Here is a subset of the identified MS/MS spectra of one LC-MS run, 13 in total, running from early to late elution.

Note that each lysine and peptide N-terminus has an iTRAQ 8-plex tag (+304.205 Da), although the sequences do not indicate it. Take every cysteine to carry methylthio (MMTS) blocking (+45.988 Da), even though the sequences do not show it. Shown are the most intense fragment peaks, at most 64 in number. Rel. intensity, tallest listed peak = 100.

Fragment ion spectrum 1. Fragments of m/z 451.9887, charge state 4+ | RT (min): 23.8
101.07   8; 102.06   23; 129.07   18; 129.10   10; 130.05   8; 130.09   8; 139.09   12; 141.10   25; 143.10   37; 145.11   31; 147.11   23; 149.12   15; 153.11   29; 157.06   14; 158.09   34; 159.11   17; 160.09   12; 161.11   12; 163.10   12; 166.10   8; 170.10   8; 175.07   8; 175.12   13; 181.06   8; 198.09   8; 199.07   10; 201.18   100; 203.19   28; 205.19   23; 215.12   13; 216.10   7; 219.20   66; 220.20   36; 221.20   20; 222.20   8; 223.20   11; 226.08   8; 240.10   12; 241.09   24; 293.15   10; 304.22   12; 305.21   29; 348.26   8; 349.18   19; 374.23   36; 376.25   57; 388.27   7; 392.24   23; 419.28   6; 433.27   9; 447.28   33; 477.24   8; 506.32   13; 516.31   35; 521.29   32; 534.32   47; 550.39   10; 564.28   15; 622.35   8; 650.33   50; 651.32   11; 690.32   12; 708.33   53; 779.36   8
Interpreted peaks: {"whole tag": 305.21, "b1": 392.24, "b2": 521.29, "y2": 550.39, "a3": 622.35, "b3": 650.33, "b4": 779.36}
Suggested sequence: SEEEQSSSSVK (fairly high)

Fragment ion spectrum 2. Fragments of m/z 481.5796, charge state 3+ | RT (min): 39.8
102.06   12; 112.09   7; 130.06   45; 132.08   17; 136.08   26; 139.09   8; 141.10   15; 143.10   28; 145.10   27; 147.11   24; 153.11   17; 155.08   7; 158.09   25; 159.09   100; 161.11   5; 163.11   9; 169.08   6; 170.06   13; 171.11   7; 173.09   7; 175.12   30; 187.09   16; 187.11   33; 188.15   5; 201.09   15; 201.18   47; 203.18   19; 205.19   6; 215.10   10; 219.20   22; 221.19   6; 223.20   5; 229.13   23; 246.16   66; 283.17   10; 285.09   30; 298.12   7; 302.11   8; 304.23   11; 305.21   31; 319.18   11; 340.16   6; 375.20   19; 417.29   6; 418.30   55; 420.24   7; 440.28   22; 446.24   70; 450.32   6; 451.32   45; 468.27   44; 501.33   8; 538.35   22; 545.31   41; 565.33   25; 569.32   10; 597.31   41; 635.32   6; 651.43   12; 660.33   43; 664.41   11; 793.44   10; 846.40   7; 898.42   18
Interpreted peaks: {"Imm-E": 102.06, "Imm-R-17": 112.09, "Imm-Y": 136.08, "y1-17": 158.09, "Imm-W": 159.09, "int VA": 171.11, "int AE-28": 173.09, "y1": 175.12, "int DV-28": 187.11, "int AE": 201.09, "int DV": 215.10, "y2-17": 229.13, "y2": 246.16, "int WD": 302.11, "whole tag": 305.21, "y3": 375.20, "a1": 440.28, "y4": 446.24, "b1": 468.27, "y5": 545.31, "a2": 569.32, "b2": 597.31, "y6": 660.33, "y7": 846.40, "b4": 898.42}
Suggested sequence: YEWDVAEAR (high)

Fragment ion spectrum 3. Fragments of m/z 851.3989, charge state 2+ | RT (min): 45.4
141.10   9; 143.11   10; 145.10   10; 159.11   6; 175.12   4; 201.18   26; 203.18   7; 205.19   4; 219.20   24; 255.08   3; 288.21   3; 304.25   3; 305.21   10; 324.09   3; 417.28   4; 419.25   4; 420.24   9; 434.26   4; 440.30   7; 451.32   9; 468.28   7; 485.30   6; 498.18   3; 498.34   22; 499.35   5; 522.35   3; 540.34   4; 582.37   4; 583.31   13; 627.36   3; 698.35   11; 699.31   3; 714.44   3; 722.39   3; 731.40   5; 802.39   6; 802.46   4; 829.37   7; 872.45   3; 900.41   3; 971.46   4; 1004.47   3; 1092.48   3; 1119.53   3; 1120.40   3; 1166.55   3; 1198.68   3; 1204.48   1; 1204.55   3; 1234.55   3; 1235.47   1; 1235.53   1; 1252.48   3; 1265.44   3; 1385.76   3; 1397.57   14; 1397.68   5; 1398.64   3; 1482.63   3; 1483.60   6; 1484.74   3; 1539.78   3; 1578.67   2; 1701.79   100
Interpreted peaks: {"whole tag": 305.21, "y1": 451.32, "b1": 468.28, "b2": 583.31, "b3": 698.35, "y4": 802.39, "b4": 829.37, "b5": 900.41, "b6": 971.46, "y6": 1004.47, "y8": 1234.55, "parent": 1701.79}
Suggested sequence: YDDMAACMK (fairly high)

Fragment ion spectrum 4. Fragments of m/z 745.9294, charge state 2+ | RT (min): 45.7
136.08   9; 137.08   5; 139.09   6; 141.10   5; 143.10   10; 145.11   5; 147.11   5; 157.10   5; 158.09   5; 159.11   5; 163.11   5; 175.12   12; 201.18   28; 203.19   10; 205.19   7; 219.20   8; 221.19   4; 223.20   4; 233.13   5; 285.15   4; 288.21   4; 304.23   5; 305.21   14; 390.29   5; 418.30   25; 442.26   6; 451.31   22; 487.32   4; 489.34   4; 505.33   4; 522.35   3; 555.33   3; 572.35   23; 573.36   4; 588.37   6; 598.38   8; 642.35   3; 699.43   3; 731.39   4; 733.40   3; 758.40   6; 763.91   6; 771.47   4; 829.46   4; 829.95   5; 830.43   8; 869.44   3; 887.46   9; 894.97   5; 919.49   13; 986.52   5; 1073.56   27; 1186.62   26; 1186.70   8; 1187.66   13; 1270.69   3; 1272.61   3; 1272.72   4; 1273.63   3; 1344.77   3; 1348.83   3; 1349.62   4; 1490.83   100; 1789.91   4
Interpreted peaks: {"y1-17": 158.09, "y1": 175.12, "y2": 288.21, "whole tag": 305.21, "a1": 390.29, "b1": 418.30, "b2-18": 487.32, "b2": 505.33, "y5-17": 555.33, "y5": 572.35, "y7": 758.40, "y8-18": 869.44, "y8": 887.46, "b6": 919.49, "y9": 986.52, "y10": 1073.56, "b9-17": 1186.62}
Suggested sequence: LSVEADINGLR (high)

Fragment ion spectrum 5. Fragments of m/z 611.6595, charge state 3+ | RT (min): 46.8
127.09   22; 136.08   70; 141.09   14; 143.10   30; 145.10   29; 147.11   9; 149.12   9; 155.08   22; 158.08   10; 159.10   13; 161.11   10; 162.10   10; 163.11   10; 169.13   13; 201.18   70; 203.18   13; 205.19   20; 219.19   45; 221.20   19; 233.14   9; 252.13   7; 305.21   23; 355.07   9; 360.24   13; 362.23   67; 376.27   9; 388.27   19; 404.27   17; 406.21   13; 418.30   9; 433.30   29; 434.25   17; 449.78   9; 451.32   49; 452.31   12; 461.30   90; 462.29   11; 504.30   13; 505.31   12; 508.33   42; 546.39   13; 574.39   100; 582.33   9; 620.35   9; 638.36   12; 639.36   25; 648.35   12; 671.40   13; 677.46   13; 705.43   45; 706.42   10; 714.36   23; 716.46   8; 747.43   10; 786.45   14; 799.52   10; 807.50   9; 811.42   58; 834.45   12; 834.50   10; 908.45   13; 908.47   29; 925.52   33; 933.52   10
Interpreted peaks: {"Imm-Y": 136.08, "int GPP": 252.13, "b1": 362.23, "y5^2": 406.21, "y1": 451.32, "b2": 461.30, "y2": 508.33, "a3": 546.39, "b3": 574.39, "b4": 705.43, "y4": 714.36, "y5": 811.42, "y6": 908.47, "b6": 925.52}
Suggested sequence: GVLMYGPPGCGK (high)

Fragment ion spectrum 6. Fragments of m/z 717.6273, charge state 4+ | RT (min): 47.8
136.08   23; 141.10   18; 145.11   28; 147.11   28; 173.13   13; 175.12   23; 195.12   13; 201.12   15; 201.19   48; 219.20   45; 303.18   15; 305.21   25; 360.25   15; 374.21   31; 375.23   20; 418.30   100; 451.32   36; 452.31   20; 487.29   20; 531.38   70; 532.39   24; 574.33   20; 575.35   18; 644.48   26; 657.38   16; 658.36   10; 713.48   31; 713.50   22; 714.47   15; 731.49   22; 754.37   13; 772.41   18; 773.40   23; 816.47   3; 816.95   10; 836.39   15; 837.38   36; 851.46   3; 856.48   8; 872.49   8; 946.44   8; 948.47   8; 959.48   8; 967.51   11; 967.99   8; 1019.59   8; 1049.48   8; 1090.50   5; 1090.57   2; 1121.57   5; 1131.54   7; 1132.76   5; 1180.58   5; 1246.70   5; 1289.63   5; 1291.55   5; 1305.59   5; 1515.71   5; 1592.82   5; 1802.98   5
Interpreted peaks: {"y1": 175.12, "y2": 303.18, "whole tag": 305.21, "y3": 374.21, "b1": 418.30, "y4": 487.29, "b2": 531.38, "y5": 574.33, "b4-18": 713.48, "b4": 731.49, "y7": 836.39}
Suggested sequence: LLISLSQGNRDESTNVDM[Oxidation]SLAQR (fairly high)

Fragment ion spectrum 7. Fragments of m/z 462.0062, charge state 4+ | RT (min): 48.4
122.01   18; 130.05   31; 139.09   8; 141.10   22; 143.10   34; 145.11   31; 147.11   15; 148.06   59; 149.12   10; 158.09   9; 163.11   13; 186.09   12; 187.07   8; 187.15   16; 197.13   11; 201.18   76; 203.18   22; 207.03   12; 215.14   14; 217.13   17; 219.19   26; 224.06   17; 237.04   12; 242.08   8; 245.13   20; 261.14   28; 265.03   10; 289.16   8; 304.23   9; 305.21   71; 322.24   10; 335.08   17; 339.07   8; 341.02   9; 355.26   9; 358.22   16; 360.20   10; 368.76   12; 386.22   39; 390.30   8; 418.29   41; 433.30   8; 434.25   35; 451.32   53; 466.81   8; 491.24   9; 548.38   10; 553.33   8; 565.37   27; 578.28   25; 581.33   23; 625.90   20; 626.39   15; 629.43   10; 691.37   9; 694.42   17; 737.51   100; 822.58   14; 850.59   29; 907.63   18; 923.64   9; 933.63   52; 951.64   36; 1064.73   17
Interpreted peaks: {"y1-18": 130.05, "y1": 148.06, "y2": 261.14, "whole tag": 305.21, "int CGQ": 335.08, "b6^2": 625.90, "b1": 737.51, "b2": 850.59, "a3": 923.64, "b3-18": 933.63, "b3": 951.64, "b4": 1064.73}
Suggested sequence: KITIADCGQLE (high)

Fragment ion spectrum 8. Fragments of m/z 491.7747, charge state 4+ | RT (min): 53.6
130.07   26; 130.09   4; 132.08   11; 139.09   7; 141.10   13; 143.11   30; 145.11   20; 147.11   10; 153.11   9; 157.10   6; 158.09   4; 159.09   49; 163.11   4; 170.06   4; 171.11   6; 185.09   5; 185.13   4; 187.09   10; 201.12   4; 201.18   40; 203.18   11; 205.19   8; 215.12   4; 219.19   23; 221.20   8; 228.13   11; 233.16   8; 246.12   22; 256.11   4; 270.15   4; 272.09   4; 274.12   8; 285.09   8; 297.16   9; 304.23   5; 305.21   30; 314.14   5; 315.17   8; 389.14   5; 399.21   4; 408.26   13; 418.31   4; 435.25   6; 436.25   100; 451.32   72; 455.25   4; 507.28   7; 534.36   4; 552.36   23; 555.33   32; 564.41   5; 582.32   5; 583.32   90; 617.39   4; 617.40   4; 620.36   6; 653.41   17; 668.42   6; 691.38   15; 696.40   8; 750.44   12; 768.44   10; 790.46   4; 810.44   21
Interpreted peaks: {"Imm-W": 159.09, "int IG": 171.11, "int IGG": 228.13, "int SW-28": 246.12, "int SW": 274.12, "whole tag": 305.21, "int SWD": 389.14, "a1": 408.26, "b1": 436.25, "y1": 451.32, "y2-18": 534.36, "y2": 552.36, "a2": 555.33, "b2": 583.32, "y3": 653.41, "y10^2": 691.38, "b3": 696.40, "y4": 768.44, "b5": 810.44}
Suggested sequence: MFIGGLSWDTTK (high)

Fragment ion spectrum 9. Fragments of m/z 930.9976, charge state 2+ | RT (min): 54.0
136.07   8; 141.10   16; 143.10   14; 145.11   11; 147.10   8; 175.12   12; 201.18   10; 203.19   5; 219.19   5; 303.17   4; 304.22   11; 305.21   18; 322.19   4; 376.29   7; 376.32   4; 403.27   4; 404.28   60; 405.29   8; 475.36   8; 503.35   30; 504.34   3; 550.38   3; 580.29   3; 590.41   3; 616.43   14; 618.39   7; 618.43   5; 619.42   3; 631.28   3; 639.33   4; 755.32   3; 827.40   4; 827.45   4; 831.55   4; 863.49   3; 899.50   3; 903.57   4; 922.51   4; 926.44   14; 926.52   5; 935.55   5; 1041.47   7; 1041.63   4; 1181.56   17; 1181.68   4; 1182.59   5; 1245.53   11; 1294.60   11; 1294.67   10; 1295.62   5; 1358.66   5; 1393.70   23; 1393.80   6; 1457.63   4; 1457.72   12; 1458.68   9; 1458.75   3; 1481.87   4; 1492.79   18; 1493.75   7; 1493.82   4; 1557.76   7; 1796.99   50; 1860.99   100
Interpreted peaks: {"y1": 175.12, "y2": 322.19, "a1": 376.29, "b1": 404.28, "a2": 475.36, "b2": 503.35, "y4-18": 580.29, "b3": 616.43, "y7": 827.40, "b8-64": 1041.63, "y11-64": 1181.56, "y12": 1358.66, "y13-64": 1393.70, "y13": 1457.72, "parent": 1860.99}
Suggested sequence: VVIGM[Oxidation]DVAASEFFR (fairly high)

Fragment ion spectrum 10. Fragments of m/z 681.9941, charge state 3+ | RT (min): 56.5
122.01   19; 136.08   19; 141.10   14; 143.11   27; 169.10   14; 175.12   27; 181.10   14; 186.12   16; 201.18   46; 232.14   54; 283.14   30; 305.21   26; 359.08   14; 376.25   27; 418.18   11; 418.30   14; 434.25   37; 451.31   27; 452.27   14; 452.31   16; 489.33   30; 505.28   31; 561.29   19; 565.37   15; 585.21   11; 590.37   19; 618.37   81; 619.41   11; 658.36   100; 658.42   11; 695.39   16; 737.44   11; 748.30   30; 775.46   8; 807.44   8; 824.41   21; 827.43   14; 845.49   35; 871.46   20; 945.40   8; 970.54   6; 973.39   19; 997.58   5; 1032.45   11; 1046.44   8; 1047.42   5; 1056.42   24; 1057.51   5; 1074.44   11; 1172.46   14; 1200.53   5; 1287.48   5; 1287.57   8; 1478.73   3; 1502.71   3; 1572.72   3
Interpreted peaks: {"y1": 175.12, "y2": 232.14, "whole tag": 305.21, "b1": 434.25, "b2": 505.28, "y5": 561.29, "a3": 590.37, "b3": 618.37, "y6": 658.36, "b5": 824.41, "y8": 871.46, "a6": 945.40, "y9": 970.54, "b6": 973.39, "a7": 1046.44, "b7-18": 1056.42, "b7": 1074.44, "b9": 1287.57}
Suggested sequence: EALCGCTVNVPTLDGR (high)

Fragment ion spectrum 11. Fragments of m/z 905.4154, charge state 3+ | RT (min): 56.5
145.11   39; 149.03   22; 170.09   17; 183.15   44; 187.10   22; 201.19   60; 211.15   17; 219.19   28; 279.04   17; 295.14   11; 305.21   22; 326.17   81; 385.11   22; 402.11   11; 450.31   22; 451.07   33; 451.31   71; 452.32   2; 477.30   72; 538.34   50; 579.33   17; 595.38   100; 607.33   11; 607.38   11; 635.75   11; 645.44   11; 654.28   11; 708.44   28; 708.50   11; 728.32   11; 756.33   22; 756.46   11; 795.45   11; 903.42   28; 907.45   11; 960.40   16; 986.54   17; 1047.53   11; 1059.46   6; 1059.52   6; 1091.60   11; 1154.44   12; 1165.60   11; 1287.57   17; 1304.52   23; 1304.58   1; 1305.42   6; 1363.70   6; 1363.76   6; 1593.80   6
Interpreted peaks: {"int DPI": 326.17, "y1": 451.31, "y2": 538.34, "a3": 579.33, "y3": 595.38, "b3": 607.33, "y4": 708.44, "b4": 756.33, "b6": 960.40, "b9": 1304.52}
Suggested sequence: STNCFGDNDPIDVCEIGSK (fairly high)

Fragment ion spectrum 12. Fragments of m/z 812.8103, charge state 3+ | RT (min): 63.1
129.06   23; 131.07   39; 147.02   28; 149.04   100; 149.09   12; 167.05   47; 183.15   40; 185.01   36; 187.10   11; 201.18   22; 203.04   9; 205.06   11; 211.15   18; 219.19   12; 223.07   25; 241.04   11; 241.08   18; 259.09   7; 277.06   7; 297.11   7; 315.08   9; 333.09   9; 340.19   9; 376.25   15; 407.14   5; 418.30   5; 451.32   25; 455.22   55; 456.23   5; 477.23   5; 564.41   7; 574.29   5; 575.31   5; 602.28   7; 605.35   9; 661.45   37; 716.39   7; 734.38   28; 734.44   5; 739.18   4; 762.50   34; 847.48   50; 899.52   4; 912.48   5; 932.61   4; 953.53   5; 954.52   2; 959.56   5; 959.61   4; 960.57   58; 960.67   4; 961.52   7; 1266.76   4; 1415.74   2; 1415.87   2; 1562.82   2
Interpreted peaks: {"int PIE": 340.19, "b1": 376.25, "y1": 451.32, "int DFIT": 477.23, "int PIEDF": 602.28, "b3": 605.35, "y3": 661.45, "b4-18": 716.39, "b4": 734.38, "y4": 762.50, "b5": 847.48, "b6": 960.57}
Suggested sequence: ATQELIPIEDFITPLK (fairly high)

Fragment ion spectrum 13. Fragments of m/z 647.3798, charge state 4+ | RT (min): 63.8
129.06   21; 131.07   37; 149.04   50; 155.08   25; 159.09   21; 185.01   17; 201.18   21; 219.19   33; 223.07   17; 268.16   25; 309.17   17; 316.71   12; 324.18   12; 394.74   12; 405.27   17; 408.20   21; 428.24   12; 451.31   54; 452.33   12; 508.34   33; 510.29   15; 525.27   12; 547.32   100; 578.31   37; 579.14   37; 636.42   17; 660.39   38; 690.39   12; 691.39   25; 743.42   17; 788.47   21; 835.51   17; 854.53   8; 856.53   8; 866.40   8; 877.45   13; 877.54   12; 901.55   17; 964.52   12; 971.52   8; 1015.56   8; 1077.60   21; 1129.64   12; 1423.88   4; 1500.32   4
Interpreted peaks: {"int LPG": 268.16, "a2": 405.27, "y2": 508.34, "b3": 547.32, "b4": 660.39, "b5": 788.47, "y6": 835.51, "b6": 901.55, "y7": 964.52, "y8": 1077.60, "b8": 1129.64}
Suggested sequence: GANIQLLDLPGIIEGAAQGK (fairly high)

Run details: The biological source of the sample is Homo sapiens. The study examines how the proteome of the human lung adenocarcinoma cell line Calu-3 changes on SARS-CoV-2 infection. Infection was done with and without calpeptin, a cysteine protease inhibitor that acts on the viral protease Mpro and on host cathepsin L and calpain. Each sample was fractionated, apparently by cation exchange, and the fractions were analysed by LC-MS/MS. Conditions of this sample: strain: Calu-3; material: cells. Proteolytic enzyme: trypsin. Measurements were performed with TripleTOF 5600 as the instrument.